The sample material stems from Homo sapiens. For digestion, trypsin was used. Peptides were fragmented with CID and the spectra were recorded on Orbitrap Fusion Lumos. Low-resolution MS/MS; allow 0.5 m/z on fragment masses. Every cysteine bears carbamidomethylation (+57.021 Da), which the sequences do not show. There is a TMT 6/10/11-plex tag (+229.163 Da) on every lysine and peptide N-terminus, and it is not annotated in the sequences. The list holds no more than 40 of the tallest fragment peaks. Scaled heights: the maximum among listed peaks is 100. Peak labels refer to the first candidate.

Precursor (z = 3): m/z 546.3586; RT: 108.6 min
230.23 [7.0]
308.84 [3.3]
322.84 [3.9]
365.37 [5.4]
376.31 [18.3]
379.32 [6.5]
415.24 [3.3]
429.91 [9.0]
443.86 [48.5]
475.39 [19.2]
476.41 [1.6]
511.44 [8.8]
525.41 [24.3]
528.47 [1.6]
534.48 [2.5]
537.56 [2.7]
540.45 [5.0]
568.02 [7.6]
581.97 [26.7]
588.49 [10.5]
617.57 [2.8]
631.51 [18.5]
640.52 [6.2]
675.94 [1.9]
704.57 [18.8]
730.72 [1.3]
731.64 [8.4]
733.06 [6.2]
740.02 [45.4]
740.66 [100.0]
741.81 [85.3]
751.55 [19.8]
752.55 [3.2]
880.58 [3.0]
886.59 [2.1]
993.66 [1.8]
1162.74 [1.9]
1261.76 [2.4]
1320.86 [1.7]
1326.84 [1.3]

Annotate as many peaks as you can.
b2++ = 322.84 | y1 or y4++ = 376.31 | b3++ = 379.32 | b4++ = 443.86 | y2 = 475.39 | y2 M+1 = 476.41 | b5++ = 525.41 | precursor-H2O+++ = 540.45 | b6++ = 581.97 | y3 = 588.49 | b7++ = 631.51 | b3-NH3 = 740.66 | y4 = 751.55 | y4 M+1 = 752.55 | y5 = 880.58 | b4 = 886.59 | y6 = 993.66 | b6 = 1162.74 | b7 = 1261.76

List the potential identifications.
1. GKLEYLVK (confidence 0.99)

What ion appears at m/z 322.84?
Identity of m/z 322.84: b2++ - the first 2 residues (GK), charge 2+.